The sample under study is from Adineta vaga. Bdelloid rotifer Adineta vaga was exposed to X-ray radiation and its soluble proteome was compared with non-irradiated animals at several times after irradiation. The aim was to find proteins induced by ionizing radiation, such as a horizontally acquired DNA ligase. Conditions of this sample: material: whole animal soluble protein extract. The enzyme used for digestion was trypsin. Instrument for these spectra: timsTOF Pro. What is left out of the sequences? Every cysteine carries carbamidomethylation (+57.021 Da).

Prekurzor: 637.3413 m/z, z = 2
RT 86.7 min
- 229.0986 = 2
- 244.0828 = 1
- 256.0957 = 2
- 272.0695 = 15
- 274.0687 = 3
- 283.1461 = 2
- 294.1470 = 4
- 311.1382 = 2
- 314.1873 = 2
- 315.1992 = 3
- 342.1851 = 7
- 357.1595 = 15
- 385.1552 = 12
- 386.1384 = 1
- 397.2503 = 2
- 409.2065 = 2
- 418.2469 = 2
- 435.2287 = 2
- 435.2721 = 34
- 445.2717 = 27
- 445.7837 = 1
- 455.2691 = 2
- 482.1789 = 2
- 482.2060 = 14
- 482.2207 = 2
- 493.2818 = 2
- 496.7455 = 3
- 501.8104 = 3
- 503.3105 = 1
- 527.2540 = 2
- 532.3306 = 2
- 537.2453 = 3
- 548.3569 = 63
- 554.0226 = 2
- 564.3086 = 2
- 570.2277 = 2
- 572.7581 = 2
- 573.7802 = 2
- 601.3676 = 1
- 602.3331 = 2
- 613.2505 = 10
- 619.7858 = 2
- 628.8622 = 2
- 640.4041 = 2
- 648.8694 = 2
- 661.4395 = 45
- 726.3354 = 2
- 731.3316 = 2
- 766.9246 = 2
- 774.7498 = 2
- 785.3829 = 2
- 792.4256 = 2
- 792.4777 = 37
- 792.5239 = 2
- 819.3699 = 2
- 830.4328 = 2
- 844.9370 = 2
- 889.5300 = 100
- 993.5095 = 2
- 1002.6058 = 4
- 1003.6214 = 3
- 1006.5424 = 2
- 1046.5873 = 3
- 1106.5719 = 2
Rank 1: (-18.01)-ECLPMIIFLR
Chance of being right: 90%
Formula: C59H96N14O13S2
Error: -3.3 ppm
Cleavages seen: 6 of 9
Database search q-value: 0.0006
What each peak is: 229.0986 = int. PM, 272.0695 = b2, 342.1851 = int. LPM, 357.1595 = a3, 385.1552 = b3, 418.2469 = y3-NH3, 435.2721 = y3, 445.2717 = y7^2, 455.2691 = int. LPMI, 482.2060 = b4, 501.8104 = y8^2, 548.3569 = y4, 602.3331 = int. PMIIF, 613.2505 = b5, 661.4395 = y5, 726.3354 = b6, 792.4777 = y6, 889.5300 = y7, 1002.6058 = y8